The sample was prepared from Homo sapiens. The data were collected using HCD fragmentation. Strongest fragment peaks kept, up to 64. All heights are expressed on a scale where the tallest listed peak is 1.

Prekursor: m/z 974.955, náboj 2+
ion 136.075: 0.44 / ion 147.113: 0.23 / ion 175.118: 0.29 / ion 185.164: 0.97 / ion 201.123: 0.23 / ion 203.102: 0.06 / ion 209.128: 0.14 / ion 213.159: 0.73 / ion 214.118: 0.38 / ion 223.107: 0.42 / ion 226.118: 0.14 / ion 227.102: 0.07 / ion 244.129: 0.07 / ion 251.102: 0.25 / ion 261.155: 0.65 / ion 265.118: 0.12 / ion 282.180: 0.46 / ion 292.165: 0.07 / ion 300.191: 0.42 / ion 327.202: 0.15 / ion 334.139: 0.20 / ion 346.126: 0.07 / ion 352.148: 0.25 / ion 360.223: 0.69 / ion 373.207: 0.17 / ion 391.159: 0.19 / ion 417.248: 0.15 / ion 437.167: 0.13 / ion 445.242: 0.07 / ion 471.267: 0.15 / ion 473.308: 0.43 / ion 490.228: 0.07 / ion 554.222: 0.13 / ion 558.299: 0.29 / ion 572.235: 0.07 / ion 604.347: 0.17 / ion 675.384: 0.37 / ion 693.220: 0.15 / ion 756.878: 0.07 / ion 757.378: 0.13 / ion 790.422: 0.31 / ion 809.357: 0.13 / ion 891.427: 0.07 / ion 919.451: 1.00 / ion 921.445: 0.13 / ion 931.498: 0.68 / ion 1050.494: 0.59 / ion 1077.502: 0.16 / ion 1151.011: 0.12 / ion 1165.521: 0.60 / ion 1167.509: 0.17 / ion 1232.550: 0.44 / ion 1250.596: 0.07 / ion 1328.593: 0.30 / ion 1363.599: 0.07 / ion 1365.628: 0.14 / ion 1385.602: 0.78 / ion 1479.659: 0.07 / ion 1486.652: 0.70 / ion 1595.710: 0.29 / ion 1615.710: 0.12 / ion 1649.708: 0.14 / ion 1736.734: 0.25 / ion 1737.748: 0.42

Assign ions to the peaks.
147.113 (y1); 261.155 (y2); 360.223 (y3); 473.308 (y4); 604.347 (y5); 675.384 (y6); 919.451 (y8); 1050.494 (y9); 1165.521 (y10); 1328.593 (y11); 1385.602 (y12); 1486.652 (y13); 1649.708 (y14); 1736.734 (y15); 213.159 (b2); 300.191 (b3); 244.129 (y2-NH3); 282.180 (b3-H2O); 445.242 (b4-H2O); 185.164 (a2); 201.123 (int IS); 214.118 (int VN); 223.107 (int SY-CO); 251.102 (int SY); 265.118 (int YT); 327.202 (int IVN); 334.139 (int SYT-H2O); 352.148 (int SYT); 437.167 (int TGYD); 136.075 (Imm-Y); 1737.748 (y15 isotope)

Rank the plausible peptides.
#1 VISYTGYDMEDAMIVNK [99%]

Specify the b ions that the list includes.
b2 and b3.

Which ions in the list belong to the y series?
y1, y2, y3, y4, y5, y6, y8, y9, y10, y11, y12, y13, y14 and y15.

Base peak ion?
The m/z 919.451 peak is y8, meaning the last 8 residues (EDAMIVNK), charge 1+.

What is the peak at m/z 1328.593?
The identity of the m/z 1328.593 peak is y11: the last 11 residues (YDMEDAMIVNK), charge 1+.